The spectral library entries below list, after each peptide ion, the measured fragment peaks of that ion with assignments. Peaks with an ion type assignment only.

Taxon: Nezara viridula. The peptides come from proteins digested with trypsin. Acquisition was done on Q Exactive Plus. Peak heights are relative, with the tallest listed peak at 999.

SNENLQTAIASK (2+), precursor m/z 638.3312
101.072; 85 "Imm-Q"
102.055; 93 "Imm-E"
129.103; 278 "y_1-H2O+"
130.087; 67 "y_1-NH3+"
147.113; 292 "y_1+"
174.088; 153 "a_2+"
185.056; 286 "b_2-NH3+"
202.083; 999 "b_2+"
216.133; 75 "y_2-H2O+"
226.083; 90 "int. NE-H2O"
228.136; 56 "int. NL"
234.145; 694 "y_2+"
244.093; 266 "int. NE"
305.182; 888 "y_3+"
313.115; 55 "b_3-H2O+"
314.098; 291 "b_3-NH3+"
331.126; 318 "b_3+"
418.267; 300 "y_4+"
428.142; 246 "b_4-NH3+"
445.168; 186 "b_4+"
489.305; 328 "y_5+"
541.226; 157 "b_5-NH3+"
558.251; 263 "b_5+"
590.354; 699 "y_6+"
700.397; 61 "y_7-H2O+"
701.386; 272 "y_7-NH3+"
718.412; 722 "y_7+"
831.492; 503 "y_8+"
928.508; 69 "y_9-NH3+"
945.536; 506 "y_9+"
1057.555; 151 "y_10-NH3+"
1074.581; 434 "y_10+"
Reliability: firm

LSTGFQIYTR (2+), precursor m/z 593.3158
84.045; 120 "Imm-Q-NH3"
86.097; 999 "Imm-L/I"
101.071; 84 "Imm-Q"
120.081; 395 "Imm-F"
136.076; 76 "Imm-Y"
159.076; 82 "int. TG"
171.076; 27 "int. ST-H2O"
173.128; 249 "a_2+"
175.119; 173 "y_1+"
183.113; 82 "b_2-H2O+"
189.087; 70 "int. ST"
201.123; 264 "b_2+"
205.097; 23 "int. GF"
276.135; 46 "int. FQ"
276.164; 123 "y_2+"
284.159; 120 "b_3-H2O+"
288.134; 129 "int. TGF-H2O"
306.145; 23 "int. TGF"
331.686; 22 "y_5-H2O++"
333.153; 54 "int. GFQ"
405.709; 29 "y_6-NH3++"
434.204; 27 "int. TGFQ"
439.230; 416 "y_3+"
484.252; 142 "y_8-H2O++"
488.249; 24 "b_5-H2O+"
493.258; 32 "y_8++"
552.314; 368 "y_4+"
663.343; 75 "y_5-NH3+"
680.371; 551 "y_5+"
827.439; 217 "y_6+"
884.461; 549 "y_7+"
968.488; 29 "y_8-NH3+"
985.511; 423 "y_8+"
1072.537; 310 "y_9+"
Reliability: firm

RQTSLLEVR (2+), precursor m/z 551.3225
84.045; 44 "Imm-E-H2O"
86.097; 377 "Imm-L/I"
101.071; 17 "Imm-Q"
102.055; 57 "Imm-E"
112.087; 68 "Imm-R-NH3"
157.108; 140 "y_1-H2O+"
158.092; 96 "y_1-NH3+"
173.128; 89 "int. SL-CO"
175.119; 552 "y_1+"
183.113; 64 "int. SL-H2O"
201.124; 76 "int. SL"
211.108; 14 "int. EV-H2O"
229.118; 36 "int. EV"
257.160; 99 "y_2-NH3+"
274.187; 999 "y_2+"
285.166; 13 "b_2+"
386.206; 15 "y_3-NH3+"
403.230; 84 "y_3+"
542.319; 70 "precursor-H2O++"
542.810; 546 "precursor-NH3++"
586.331; 74 "b_5+"
671.416; 32 "a_6+"
682.388; 39 "b_6-NH3+"
699.415; 122 "b_6+"
800.462; 143 "a_7+"
811.432; 94 "b_7-NH3+"
817.475; 66 "y_7+"
828.457; 722 "b_7+"
927.523; 94 "b_8+"
945.538; 132 "y_8+"
Reliability: firm